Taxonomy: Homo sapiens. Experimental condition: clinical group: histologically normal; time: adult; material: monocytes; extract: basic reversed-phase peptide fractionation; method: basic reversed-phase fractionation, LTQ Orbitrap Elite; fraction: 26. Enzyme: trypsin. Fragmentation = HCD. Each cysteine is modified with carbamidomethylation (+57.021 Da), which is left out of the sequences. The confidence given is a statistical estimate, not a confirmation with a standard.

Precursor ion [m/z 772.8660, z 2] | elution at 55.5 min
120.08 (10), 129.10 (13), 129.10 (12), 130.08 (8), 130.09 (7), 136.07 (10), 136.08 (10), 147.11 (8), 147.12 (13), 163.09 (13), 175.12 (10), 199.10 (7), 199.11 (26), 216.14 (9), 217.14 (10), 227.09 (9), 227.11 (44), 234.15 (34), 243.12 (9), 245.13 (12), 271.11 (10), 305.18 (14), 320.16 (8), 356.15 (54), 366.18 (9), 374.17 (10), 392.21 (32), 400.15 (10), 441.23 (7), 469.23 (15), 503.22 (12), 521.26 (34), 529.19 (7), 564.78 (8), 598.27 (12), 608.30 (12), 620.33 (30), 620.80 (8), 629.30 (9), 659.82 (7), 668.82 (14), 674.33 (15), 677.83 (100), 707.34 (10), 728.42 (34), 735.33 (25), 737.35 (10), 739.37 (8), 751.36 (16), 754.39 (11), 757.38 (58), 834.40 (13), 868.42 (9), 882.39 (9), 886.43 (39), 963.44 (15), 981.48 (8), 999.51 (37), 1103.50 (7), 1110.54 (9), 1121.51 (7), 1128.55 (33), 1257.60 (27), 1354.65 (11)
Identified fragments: y2 +SK (234.15) | y3 +A (305.18) | y4 +S (392.21) | y5 +E (521.26) | y6 +V (620.33) | y7 +H (757.38) | y8 +E (886.43) | y9 +L (999.51) | y10 +E (1128.55) | y10++ (564.78) | y11 +E (1257.60) | y11++ (629.30) | y12 +P (1354.65) | y12++ (677.83) | y1-NH3 (130.08) | y2-H2O (216.14) | y7-H2O (739.37) | y8-H2O (868.42) | y10-H2O (1110.54) | y12-H2O++ (668.82) | internal PEE (356.15) | internal EHV (366.18) | internal PEEL (469.23) | internal PEELE (598.27) | internal PEELEH (735.33) | imm. F (120.08)
Peptide call: (carb)-FPEELEHVESASK [0.99]
Modified residues: carbamylation on the N-terminus | Formula: C67H101N17O25 | Calculated monoisotopic mass: 1543.7155 Da | Mass error: +1.3 ppm | Intensity explained: 58% | Bond coverage: 11 of 12 | From protein: Protein diaphanous homolog 2 (DIAPH2, O60879) | Organism: Homo sapiens | Precursor neutral mass: 1543.717 Da